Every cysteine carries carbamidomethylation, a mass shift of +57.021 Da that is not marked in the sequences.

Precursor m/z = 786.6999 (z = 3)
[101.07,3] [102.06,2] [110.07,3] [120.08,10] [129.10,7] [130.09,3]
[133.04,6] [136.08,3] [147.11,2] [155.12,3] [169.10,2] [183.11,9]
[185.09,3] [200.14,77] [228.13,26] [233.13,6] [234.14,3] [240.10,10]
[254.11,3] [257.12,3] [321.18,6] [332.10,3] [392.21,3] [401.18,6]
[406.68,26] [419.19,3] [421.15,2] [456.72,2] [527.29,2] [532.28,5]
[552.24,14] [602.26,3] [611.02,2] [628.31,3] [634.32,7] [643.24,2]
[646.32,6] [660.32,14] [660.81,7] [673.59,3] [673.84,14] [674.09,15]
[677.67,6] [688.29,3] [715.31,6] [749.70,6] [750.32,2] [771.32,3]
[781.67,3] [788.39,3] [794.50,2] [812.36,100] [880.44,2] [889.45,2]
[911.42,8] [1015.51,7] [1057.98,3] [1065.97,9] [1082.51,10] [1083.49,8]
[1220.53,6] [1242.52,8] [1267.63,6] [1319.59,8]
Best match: NLPSSFLQQTCGNVPYCASSK
Confidence: confident, 99%
Calculated monoisotopic mass: 2357.0780 Da | Precursor error: -0.1 ppm | Protein: Mitogen-activated protein kinase kinase kinase 21 (MAP3K21, Q5TCX8) | Protein's organism: Homo sapiens | Measured neutral mass: 2357.078 Da
Matched peaks: 812.36 y7; 200.14 a2; 228.13 b2; 406.68 y7^2; 552.24 y5; 120.08 F immonium; 1082.51 y10; 1065.97 y19^2; 911.42 y8; 1242.52 y11; 129.10 y1-18; 1015.51 b9; 321.18 y3; 133.04 C(cam) immonium; 646.32 b6; 715.31 y6; 532.28 int. PSSFL; 392.21 y4; 419.19 int. PSSF; 332.10 int. CGN; 136.08 Y immonium; 628.31 b6-18; 185.09 int. PS; 101.07 Q immonium; 257.12 int. QQ; 234.14 y2; 130.09 y1-17; 421.15 int. PYC; 147.11 y1

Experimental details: Organism(s): Homo sapiens. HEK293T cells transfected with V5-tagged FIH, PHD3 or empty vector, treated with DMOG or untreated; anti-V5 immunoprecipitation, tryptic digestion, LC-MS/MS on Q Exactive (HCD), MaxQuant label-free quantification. The proteins were cleaved with trypsin. MS/MS fragmentation: HCD.